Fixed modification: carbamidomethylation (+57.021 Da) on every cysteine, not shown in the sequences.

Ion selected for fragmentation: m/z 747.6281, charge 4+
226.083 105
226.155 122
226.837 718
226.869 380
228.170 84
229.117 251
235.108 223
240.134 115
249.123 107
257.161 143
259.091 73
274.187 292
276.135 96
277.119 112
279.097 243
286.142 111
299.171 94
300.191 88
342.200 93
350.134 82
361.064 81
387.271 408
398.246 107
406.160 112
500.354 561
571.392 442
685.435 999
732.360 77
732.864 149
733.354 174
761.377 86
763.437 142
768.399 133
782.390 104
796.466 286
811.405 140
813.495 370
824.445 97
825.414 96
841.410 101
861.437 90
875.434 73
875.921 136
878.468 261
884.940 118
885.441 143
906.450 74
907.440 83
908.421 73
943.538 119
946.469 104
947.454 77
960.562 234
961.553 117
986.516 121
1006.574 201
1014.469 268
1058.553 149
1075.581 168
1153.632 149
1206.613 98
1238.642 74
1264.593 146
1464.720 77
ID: SLVKKN[Deamidated]CDLFEEVGEYDFQNALIVR
Conf.: 95%
Lower-ranked matches: none in contention
Mods: deamidation on N6 | Formula: C133H207N33O43S | Calculated mass: 2986.4746 Da | Share of listed intensity explained: 55% | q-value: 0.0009 | Protein: Albumin (ALB, P35747) | Residues: 409-433 | Organism: Equus caballus | Observed mass: 2986.483 Da
Peak annotations:
228.170,internal-VK
229.117,internal-DL
249.123,internal-FE-CO
257.161,y2-NH3
259.091,internal-EE
274.187,y2
276.135,internal-FQ
277.119,internal-FE
279.097,internal-YD
286.142,internal-EVG
299.171,internal-NAL
300.191,b3
350.134,internal-GEY
387.271,y3
406.160,internal-FEE
500.354,y4
571.392,y5
685.435,y6
782.390,b13^2+
796.466,y7-NH3
813.495,y7
943.538,y8-NH3
946.469,b8
960.562,y8
1014.469,b17^2+
1058.553,y9-NH3
1075.581,y9
1206.613,b10
1238.642,y10

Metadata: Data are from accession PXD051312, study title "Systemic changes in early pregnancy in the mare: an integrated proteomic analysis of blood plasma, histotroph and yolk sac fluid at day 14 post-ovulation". Material from Equus caballus was analysed. Sample details: health: non-pregnant; time: day 14 post-ovulation. Digestion of the proteins employed trypsin. Fragmentation used: HCD.